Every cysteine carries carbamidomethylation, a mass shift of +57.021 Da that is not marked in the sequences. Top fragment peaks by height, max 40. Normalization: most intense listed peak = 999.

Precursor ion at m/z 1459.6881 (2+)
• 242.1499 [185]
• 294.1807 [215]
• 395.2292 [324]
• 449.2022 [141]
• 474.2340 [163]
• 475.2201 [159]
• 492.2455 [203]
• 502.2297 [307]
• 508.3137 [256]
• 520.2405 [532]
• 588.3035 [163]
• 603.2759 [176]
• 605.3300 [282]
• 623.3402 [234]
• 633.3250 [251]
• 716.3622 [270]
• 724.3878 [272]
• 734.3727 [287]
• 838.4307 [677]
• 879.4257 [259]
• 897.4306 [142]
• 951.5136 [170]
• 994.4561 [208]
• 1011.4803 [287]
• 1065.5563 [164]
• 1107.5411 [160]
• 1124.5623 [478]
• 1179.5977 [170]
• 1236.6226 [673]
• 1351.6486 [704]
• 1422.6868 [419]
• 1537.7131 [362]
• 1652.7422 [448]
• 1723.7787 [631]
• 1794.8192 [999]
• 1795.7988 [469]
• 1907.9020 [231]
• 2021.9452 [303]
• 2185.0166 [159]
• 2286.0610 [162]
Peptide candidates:
* AGLYDITYNIAADDAN[+0.9840]GNNINTDLTFK - very strong, 99%
Modified residues: deamidation on N16
Molecular formula: C127H192N32O47
Monoisotopic mass: 2917.3618 Da
Precursor mass error: -0.0 ppm
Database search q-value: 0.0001
Protein's organism: Psylliodes chrysocephalus
Neutral mass: 2917.362 Da
Ion assignments:
• 242.1499 [185] "b3"
• 294.1807 [215] "y2"
• 395.2292 [324] "y3"
• 449.2022 [141] "int GLYD"
• 474.2340 [163] "?"
• 475.2201 [159] "?"
• 492.2455 [203] "a5"
• 502.2297 [307] "b5-H2O"
• 508.3137 [256] "y4"
• 520.2405 [532] "b5"
• 588.3035 [163] "?"
• 603.2759 [176] "?"
• 605.3300 [282] "y5-H2O"
• 623.3402 [234] "y5"
• 633.3250 [251] "b6"
• 716.3622 [270] "b7-H2O"
• 724.3878 [272] "y6"
• 734.3727 [287] "b7"
• 838.4307 [677] "y7"
• 879.4257 [259] "b8-H2O"
• 897.4306 [142] "b8"
• 951.5136 [170] "y8"
• 994.4561 [208] "b9-NH3"
• 1011.4803 [287] "b9"
• 1065.5563 [164] "y9"
• 1107.5411 [160] "b10-NH3"
• 1124.5623 [478] "b10"
• 1179.5977 [170] "y10"
• 1236.6226 [673] "y11"
• 1351.6486 [704] "y12"
• 1422.6868 [419] "y13"
• 1537.7131 [362] "y14"
• 1652.7422 [448] "y15"
• 1723.7787 [631] "y16"
• 1794.8192 [999] "y17"
• 1795.7988 [469] "?"
• 1907.9020 [231] "y18"
• 2021.9452 [303] "y19"
• 2185.0166 [159] "y20"
• 2286.0610 [162] "y21"

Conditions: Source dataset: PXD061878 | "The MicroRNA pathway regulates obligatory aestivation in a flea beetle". The specimen is from Psylliodes chrysocephalus. Conditions of this sample: material: whole body, adult females (pool of 4). Digest: trypsin. Peptides were fragmented with HCD and the spectra were recorded on Q Exactive.